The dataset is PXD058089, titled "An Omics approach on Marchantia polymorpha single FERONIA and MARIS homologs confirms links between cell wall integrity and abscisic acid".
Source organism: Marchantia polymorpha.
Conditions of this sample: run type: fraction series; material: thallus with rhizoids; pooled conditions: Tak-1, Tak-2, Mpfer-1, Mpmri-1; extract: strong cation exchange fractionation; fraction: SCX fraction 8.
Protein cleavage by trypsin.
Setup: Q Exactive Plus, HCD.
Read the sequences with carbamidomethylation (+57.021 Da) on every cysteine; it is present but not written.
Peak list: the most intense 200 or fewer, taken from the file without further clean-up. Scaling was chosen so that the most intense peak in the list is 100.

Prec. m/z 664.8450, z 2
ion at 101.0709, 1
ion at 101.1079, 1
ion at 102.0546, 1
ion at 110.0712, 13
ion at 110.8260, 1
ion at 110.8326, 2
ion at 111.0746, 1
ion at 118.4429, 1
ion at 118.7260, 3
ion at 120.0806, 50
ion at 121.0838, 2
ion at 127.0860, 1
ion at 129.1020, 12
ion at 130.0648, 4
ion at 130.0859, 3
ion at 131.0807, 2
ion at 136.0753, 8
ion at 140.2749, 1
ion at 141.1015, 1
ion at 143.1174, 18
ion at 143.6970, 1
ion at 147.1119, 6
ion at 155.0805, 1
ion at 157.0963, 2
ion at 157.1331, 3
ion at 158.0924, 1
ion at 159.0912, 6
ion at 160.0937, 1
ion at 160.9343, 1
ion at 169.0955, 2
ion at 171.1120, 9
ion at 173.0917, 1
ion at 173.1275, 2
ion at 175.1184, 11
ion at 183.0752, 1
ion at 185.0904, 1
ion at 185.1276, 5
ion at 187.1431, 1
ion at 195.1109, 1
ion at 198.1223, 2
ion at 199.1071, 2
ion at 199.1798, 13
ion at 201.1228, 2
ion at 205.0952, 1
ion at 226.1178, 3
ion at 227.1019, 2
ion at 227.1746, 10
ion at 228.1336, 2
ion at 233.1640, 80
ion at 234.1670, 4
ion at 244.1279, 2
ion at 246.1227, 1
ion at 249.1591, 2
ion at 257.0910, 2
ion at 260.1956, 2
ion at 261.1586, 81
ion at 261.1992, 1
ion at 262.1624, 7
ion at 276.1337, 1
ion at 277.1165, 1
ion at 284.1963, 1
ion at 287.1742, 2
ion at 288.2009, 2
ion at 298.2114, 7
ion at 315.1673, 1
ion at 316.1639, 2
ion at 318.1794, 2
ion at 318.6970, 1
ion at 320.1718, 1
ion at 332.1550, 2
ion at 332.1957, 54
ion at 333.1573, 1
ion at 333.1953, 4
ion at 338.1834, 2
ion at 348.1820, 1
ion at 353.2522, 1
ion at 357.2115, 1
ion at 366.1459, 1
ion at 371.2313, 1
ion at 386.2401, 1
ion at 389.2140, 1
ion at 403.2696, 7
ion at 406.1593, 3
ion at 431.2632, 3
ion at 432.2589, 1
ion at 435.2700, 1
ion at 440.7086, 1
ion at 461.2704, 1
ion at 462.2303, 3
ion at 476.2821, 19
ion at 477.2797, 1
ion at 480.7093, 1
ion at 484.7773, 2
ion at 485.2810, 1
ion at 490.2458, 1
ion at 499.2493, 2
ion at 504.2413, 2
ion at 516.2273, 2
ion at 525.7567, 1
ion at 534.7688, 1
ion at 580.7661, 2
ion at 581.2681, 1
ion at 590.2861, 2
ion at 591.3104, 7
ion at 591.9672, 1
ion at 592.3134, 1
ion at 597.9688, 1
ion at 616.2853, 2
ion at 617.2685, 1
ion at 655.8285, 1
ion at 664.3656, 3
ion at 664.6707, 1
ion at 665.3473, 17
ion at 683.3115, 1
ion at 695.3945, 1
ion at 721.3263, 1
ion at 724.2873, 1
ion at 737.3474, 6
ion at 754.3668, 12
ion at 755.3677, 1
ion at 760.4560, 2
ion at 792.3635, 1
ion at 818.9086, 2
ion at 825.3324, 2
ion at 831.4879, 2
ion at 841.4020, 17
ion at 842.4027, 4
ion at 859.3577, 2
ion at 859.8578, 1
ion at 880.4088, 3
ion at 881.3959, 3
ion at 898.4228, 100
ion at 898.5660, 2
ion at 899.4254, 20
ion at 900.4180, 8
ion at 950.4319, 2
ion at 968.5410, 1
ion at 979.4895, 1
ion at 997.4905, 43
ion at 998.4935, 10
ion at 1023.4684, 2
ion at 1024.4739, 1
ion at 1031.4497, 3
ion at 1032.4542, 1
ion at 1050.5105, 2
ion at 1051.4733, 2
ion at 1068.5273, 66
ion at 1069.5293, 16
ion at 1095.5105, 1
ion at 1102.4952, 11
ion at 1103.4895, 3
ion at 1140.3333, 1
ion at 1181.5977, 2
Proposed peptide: FLAVGSYDSTIR, 99%
Mods: none
Precursor mass error: -1.3 ppm
Backbone bonds with an ion: 9 of 11
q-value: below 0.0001
Neutral mass: 1327.675 Da
Residues whose order the peaks leave open: F1-L2, S9-T10
Peaks accounted for: 175.1184 -> y(1) +R; 288.2009 -> y(2) +I; 476.2821 -> y(4) +ST; 591.3104 -> y(5) +D; 754.3668 -> y(6) +Y; 841.4020 -> y(7) +S; 898.4228 -> y(8) +G; 997.4905 -> y(9) +V; 499.2493 -> y(9)(2+); 1068.5273 -> y(10) +A; 534.7688 -> y(10)(2+); 261.1586 -> b(2) +FL; 332.1957 -> b(3) +A; 431.2632 -> b(4) +V; 158.0924 -> y(1)-NH3; 737.3474 -> y(6)-NH3; 880.4088 -> y(8)-H2O; 881.3959 -> y(8)-NH3; 440.7086 -> y(8)-H2O(2+); 979.4895 -> y(9)-H2O; 490.2458 -> y(9)-H2O(2+); 1050.5105 -> y(10)-H2O; 525.7567 -> y(10)-H2O(2+); 1023.4684 -> b(10)-H2O; 233.1640 -> a(2); 403.2696 -> a(4); 129.1020 -> int(VG-CO); 143.1174 -> int(AV-CO); 157.0963 -> int(VG); 157.1331 -> int(LA-CO); 171.1120 -> int(AV); 185.1276 -> int(LA); 226.1178 -> int(VGS-H2O); 228.1336 -> int(AVG); 244.1279 -> int(VGS); 284.1963 -> int(LAV); 315.1673 -> int(AVGS); 120.0806 -> immonium F; 136.0753 -> immonium Y; 121.0838 -> immonium F M+1; 234.1670 -> a(2) M+1; 262.1624 -> b(2) M+1; 592.3134 -> y(5) M+1; 755.3677 -> y(6) M+1; 842.4027 -> y(7) M+1; 899.4254 -> y(8) M+1; 998.4935 -> y(9) M+1; 1024.4739 -> b(10)-H2O M+1; 1069.5293 -> y(10) M+1